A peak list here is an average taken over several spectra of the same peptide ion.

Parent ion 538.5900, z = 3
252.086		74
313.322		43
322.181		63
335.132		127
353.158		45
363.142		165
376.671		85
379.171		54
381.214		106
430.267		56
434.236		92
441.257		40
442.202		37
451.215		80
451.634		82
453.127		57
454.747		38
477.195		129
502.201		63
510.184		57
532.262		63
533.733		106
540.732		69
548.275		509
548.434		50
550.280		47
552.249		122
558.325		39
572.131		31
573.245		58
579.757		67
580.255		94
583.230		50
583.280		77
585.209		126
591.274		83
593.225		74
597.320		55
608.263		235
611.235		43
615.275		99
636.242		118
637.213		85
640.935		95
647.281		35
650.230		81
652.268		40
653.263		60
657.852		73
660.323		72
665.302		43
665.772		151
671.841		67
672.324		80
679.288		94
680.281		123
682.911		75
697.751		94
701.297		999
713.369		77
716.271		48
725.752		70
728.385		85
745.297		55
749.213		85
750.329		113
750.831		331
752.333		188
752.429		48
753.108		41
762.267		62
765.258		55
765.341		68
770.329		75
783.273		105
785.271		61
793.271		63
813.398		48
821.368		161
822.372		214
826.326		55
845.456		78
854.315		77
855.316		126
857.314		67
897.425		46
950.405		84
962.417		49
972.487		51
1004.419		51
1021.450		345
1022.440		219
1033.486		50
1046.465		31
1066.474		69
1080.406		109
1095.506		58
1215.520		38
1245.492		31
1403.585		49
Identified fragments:
- y_2, 322.181
- y_3, 451.215
- y_4, 548.275
- y_6, 750.329
- y_7, 821.368
- y_8, 950.405
- y_9, 1021.450
- y_10^2, 579.757
- y_11, 1215.520
- y_11^2, 608.263
- y_12^2, 665.772
- y_13^2, 701.297
- y_14^2, 750.831
- b_11, 1066.474
- b_11^2, 533.733
- y_9-17, 1004.419
- b_4-18, 381.214
- b_12-18^2, 573.245
- y_10^2 13C, 580.255
- y_9 13C, 1022.440
Ranked matches:
1. LVADGHAEASDPEFR (0.99)
Formula: C69H104N20O25
Calculated monoisotopic mass: 1612.7481 Da
Cleavages seen: 12 of 14

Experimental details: Species: Zea mays. Fragmentation | CID.